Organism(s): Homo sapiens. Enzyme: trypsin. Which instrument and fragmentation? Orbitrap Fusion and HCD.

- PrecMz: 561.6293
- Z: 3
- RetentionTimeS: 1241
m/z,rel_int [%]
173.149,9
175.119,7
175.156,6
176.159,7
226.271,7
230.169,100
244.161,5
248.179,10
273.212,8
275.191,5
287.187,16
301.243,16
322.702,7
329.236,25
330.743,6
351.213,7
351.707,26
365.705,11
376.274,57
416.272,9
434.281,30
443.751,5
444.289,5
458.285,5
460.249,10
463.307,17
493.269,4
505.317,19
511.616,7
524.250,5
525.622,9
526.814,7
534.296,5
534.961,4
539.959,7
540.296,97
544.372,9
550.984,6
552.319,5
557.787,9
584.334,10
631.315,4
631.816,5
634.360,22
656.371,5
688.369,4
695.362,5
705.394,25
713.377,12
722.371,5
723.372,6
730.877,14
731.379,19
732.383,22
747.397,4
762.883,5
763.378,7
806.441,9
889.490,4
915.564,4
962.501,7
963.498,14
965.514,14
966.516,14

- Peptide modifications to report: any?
  Yes, it is modified: a TMT 6/10/11-plex tag on the N-terminus, oxidation on M5 and a TMT 6/10/11-plex tag on K10.

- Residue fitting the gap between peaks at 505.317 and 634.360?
  The interval measures 129.043 and matches glutamate (E), residue mass 129.043.

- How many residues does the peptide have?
  Length: 10 residues.

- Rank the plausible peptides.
  #1 [+229.1629]-TRNEM[+15.9949]TAEEK[+229.1629]	99%

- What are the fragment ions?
  230.169 → tag ion
244.161 → b2^2+
365.705 → b4^2+
376.274 → y1
505.317 → y2
540.296 → p-CH4SO^3+
584.334 → b3-NH3
634.360 → y3
688.369 → y4-NH3
705.394 → y4
713.377 → b4-NH3
806.441 → y5

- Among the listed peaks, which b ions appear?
  b2 and b4.

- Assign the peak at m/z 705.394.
  The peak at m/z 705.394 is assigned to y4, which represents the last 4 residues (AEEK), charge 1+.

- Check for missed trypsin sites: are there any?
  The chain stayed uncut after R2, which makes 1.